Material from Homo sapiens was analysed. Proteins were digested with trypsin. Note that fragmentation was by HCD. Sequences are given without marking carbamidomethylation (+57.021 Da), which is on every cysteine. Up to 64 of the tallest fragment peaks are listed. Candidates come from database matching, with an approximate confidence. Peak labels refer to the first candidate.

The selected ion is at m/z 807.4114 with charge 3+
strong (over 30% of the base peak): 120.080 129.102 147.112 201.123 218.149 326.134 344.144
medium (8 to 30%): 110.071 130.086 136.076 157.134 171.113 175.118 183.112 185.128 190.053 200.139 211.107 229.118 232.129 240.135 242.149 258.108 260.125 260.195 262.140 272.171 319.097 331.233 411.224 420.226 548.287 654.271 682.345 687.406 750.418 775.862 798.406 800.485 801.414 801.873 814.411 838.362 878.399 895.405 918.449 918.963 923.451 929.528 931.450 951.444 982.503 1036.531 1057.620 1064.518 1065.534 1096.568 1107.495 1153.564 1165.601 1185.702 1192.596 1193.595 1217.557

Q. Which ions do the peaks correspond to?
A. y1 +K 147.112, y2 +A 218.149, y3 +I 331.233, y6 +EQV 687.406, y7 +L 800.485, y8 +Q(deam) 929.528, y9 +K 1057.620, y10 +Q 1185.702, y15++ 918.449, y16++ +K 982.503, y18++ +DL 1096.568, b2 +EV 229.118, b3 +D 344.144, b9 1107.495, y1-H2O 129.102, y1-NH3 130.086, y2-H2O 200.139, b2-H2O 211.107, b3-H2O 326.134, b6-H2O 682.345, b13-H2O++ 801.873, a2 201.123, p-H2O+++ 801.414, int. IA-CO 157.134, int. IA 185.128, int. EQ 258.108, Imm-Y 136.076

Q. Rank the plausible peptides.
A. EVDLKDYEDQQKQ(deam)LEQVIAK (very high, 99%)